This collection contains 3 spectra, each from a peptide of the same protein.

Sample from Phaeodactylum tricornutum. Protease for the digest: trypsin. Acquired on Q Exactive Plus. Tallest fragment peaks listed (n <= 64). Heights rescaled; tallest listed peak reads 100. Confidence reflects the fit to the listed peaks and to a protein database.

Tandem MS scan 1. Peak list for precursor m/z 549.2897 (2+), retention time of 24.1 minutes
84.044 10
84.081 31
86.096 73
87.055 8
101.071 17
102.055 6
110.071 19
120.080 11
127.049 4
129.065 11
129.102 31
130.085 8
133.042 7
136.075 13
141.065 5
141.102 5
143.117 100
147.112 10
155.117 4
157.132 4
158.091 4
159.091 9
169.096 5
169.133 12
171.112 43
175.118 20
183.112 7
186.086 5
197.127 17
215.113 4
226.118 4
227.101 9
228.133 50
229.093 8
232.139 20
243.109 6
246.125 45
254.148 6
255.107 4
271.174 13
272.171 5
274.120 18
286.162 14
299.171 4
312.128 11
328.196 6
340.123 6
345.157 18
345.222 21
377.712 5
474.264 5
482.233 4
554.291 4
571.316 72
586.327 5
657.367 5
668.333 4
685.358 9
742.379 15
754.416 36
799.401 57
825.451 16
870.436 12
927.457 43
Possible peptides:
1. GLGAGGNPEIGR (confidence 99%)
What each peak is: 84.04 immonium E-H2O | 86.10 immonium L/I | 87.06 immonium N | 101.07 int(GA-CO) | 102.06 immonium E | 129.07 int(GA) | 143.12 a2 | 158.09 y1-NH3 | 171.11 b2 | 175.12 y1 | 186.09 int(GAG) | 215.11 y2-NH3 | 227.10 int(PE) | 228.13 b3 | 229.09 int(GGN) | 232.14 y2 | 243.11 int(GAGG) | 271.17 a4 | 299.17 b4 | 328.20 y3-NH3 | 345.22 y3 | 474.26 y4 | 554.29 y5-NH3 | 571.32 y5 | 668.33 y6-NH3 | 685.36 y6 | 742.38 y7 | 799.40 y8 | 870.44 y9 | 927.46 y10

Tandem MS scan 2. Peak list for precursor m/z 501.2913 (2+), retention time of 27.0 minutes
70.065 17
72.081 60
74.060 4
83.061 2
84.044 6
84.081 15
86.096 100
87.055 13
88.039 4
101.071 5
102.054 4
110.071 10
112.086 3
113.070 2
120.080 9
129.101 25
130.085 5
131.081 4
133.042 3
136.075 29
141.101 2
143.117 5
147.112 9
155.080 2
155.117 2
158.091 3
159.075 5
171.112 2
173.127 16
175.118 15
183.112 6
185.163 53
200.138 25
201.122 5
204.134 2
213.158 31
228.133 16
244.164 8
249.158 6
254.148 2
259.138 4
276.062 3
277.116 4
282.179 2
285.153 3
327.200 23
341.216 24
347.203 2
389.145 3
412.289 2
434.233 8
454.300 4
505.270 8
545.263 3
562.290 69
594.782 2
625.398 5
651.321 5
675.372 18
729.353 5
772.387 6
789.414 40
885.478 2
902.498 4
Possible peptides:
1. VLNIGASATR (confidence 99%)
What each peak is: 72.08 immonium V | 74.06 immonium T | 86.10 immonium L/I | 87.06 immonium N | 112.09 immonium R-NH3 | 131.08 int(AS-CO) | 143.12 int(IG-CO) | 158.09 y1-NH3 | 159.08 int(AS) | 171.11 int(IG) | 175.12 y1 | 185.16 a2 | 200.14 int(LN-CO) | 213.16 b2 | 228.13 int(LN) | 259.14 y2-NH3 | 285.15 int(NIG) | 327.20 b3 | 341.22 int(LNI) | 347.20 y3 | 434.23 y4 | 505.27 y5 | 545.26 y6-NH3 | 562.29 y6 | 675.37 y7 | 772.39 y8-NH3 | 789.41 y8 | 885.48 y9-NH3 | 902.50 y9

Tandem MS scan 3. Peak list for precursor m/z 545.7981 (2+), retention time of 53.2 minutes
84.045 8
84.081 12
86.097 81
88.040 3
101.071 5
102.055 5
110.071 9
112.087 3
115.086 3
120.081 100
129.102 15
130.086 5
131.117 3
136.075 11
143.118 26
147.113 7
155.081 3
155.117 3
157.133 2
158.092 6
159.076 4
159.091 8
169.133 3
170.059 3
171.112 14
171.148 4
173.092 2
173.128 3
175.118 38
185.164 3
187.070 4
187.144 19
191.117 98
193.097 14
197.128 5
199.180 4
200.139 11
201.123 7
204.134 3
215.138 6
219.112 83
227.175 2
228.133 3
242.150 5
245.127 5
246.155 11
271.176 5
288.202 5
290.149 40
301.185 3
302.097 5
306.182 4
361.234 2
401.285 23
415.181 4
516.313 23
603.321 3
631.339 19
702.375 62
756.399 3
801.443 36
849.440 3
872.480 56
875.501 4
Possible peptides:
1. AFAVADDILR (confidence 99%)
What each peak is: 86.10 immonium L/I | 88.04 immonium D | 112.09 immonium R-NH3 | 120.08 immonium F | 143.12 int(AV-CO) | 158.09 y1-NH3 | 159.08 int(AD-CO) | 171.11 int(AV) | 175.12 y1 | 187.07 int(AD) | 191.12 a2 | 199.18 int(IL-CO) | 219.11 b2 | 227.18 int(IL) | 242.15 int(AVA) | 271.18 y2-NH3 | 288.20 y2 | 290.15 b3 | 302.10 int(ADD) | 401.29 y3 | 415.18 int(ADDI) | 516.31 y4 | 631.34 y5 | 702.38 y6 | 801.44 y7 | 872.48 y8

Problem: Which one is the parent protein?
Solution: Plastid division protein FtsZ (PHATRDRAFT_56243, B7GDG0).

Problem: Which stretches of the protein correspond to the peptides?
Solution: VLNIGASATR (131-140), GLGAGGNPEIGR (141-152), AFAVADDILR (255-264).

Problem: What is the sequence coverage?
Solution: Out of 471 residues, 32; that is 7%.